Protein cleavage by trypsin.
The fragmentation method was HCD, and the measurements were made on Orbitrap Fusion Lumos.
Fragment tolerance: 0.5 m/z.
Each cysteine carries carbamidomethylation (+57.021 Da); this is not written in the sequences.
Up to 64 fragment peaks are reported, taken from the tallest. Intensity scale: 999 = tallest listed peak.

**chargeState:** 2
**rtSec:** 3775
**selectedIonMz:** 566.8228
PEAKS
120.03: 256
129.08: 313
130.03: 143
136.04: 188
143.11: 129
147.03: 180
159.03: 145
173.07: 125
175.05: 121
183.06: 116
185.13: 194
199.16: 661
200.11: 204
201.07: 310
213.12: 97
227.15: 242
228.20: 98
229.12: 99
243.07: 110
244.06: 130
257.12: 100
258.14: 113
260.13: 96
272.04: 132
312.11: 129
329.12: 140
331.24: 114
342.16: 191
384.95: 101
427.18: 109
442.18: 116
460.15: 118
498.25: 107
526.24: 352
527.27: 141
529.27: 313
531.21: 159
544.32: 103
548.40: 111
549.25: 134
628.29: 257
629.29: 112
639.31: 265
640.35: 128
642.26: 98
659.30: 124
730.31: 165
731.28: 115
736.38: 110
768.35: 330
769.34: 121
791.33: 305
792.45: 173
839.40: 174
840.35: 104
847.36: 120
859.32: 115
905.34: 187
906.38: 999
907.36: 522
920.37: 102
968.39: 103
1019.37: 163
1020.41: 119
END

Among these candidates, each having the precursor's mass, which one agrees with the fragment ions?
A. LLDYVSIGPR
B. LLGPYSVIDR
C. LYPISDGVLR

A.

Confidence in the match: 99%
Fragment assignments: 136.04 imm. Y, 175.05 y1, 199.16 a2, 227.15 b2, 272.04 y2, 312.11 y3-NH3, 329.12 y3, 342.16 b3, 442.18 y4, 529.27 y5, 628.29 y6, 629.29 y6 13C, 791.33 y7, 792.45 y7 13C, 906.38 y8, 907.36 y8 13C, 1019.37 y9, 1020.41 y9 13C